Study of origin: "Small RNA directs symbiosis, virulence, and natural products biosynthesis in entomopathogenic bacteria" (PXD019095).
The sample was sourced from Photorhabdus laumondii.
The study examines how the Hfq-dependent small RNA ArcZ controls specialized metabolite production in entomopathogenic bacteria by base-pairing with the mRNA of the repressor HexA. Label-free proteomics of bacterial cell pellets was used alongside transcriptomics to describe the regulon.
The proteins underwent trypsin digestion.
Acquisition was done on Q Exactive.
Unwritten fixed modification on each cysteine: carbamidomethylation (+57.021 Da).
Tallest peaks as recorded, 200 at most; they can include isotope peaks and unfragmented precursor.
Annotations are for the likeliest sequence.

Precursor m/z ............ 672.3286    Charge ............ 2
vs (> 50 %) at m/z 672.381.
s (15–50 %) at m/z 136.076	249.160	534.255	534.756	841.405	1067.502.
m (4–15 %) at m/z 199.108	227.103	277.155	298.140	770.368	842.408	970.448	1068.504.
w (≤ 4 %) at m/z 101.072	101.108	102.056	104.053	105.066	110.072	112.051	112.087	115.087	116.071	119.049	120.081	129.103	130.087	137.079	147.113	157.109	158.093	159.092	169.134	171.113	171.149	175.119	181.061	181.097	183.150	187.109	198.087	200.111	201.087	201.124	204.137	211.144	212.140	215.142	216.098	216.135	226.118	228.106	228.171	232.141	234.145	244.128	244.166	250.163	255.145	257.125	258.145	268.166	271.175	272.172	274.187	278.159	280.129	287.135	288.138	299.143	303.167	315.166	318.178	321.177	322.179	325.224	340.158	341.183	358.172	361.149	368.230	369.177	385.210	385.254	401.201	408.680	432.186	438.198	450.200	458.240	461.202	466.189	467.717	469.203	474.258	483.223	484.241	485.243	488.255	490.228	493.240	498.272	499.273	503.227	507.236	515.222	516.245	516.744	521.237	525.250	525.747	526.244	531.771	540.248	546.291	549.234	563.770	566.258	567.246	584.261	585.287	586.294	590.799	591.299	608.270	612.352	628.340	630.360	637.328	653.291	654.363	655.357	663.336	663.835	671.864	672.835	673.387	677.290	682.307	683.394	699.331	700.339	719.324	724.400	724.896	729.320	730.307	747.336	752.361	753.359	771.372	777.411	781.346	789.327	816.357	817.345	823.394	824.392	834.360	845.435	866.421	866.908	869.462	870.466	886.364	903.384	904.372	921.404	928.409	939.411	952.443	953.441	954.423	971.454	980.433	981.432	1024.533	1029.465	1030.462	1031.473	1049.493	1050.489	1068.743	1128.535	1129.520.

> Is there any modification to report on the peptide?
No.

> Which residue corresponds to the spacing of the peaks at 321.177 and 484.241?
Measured gap 163.064 versus residue mass 163.063: a match to tyrosine (Y).

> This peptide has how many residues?
The peptide has 12 residues.

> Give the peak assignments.
y1 +K 147.113, y2 +S 234.145, y3 +S 321.177, y4 +Y 484.241, y5 +T 585.287, y6 +N 699.331, y7 +A 770.368, y8 +A 841.405, y9 +E 970.448, y10 +P 1067.502, y10++ 534.255, y11++ +L 590.799, b2 +YL 277.155, y1-H2O 129.103, y1-NH3 130.087, y2-H2O 216.135, y3-H2O 303.167, y6-NH3 682.307, y7-H2O 752.361, y8-H2O 823.394, y9-H2O 952.443, y10-H2O 1049.493, y10-H2O++ 525.250, a2 249.160, internal LP-CO 183.150, internal PE-CO 199.108, internal EA 201.087, internal LP 211.144, internal PE 227.103, internal AAN 257.125, internal PEA-H2O 280.129, internal ANT 287.135, internal PEA 298.140, internal AANT 358.172, internal PEAA 369.177, internal ANTY 450.200, internal NTYS 466.189, internal PEAAN 483.223, internal PEAANT 584.261, immonium K 101.108, immonium E 102.056, immonium Y 136.076, immonium Y isotope 137.079, internal PE-CO isotope 200.111, internal PE isotope 228.106, a2 isotope 250.163, b2 isotope 278.159, internal PEA isotope 299.143, y3 isotope 322.179, y4 isotope 485.243, y10-H2O++ isotope 525.747, y10-H2O++ 2nd isotope 526.244, y10++ isotope 534.756, y5 isotope 586.294, y11++ isotope 591.299, y6 isotope 700.339, y7-H2O isotope 753.359, y7 isotope 771.372, y8-H2O isotope 824.392, y8 isotope 842.408, y9-H2O isotope 953.441, y9 isotope 971.454, y10-H2O isotope 1050.489, y10 isotope 1068.504

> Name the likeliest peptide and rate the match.
YLPEAANTYSSK
Certainty: 99%
Another precursor seems to contribute: SQVTFQYNNDK, 2+, precursor 672.32. Ions: b2 216.098, b3 315.166, y4 490.228, y5 653.291, y6 781.346, y7 928.409, y8 1029.465, y9 1128.535